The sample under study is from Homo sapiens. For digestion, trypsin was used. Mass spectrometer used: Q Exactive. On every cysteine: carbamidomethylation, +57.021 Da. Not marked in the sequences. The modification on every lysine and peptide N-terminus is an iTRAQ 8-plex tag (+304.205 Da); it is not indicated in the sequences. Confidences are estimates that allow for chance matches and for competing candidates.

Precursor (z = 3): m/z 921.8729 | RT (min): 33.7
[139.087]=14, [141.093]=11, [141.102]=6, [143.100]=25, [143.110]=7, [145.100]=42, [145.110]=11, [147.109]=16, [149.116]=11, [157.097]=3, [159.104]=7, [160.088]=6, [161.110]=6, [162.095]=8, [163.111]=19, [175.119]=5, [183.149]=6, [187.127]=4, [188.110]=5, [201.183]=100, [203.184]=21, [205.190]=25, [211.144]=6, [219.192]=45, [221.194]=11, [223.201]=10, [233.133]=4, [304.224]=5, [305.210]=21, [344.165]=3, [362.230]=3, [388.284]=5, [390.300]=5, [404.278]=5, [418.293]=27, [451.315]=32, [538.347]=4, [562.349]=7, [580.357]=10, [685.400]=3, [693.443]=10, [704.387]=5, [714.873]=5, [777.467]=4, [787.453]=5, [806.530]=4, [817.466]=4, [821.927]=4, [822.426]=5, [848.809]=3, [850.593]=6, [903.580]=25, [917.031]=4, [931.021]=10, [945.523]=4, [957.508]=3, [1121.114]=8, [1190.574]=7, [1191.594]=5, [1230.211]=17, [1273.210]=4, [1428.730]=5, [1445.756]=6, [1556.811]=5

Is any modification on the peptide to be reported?
No, there is none to report.

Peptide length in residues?
It contains 12 residues.

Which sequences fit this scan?
#1 LKECCEKPLLEK [0.99]

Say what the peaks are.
{"305.210": "cleaved tag", "390.300": "a1", "418.293": "b1", "451.315": "y1", "562.349": "y2-H2O", "580.357": "y2", "693.443": "y3", "714.873": "b6²⁺", "806.530": "y4", "850.593": "b2", "903.580": "y5", "931.021": "b7²⁺", "957.508": "y10²⁺", "1428.730": "b6"}

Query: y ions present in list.
y1, y2, y3, y4, y5 and y10.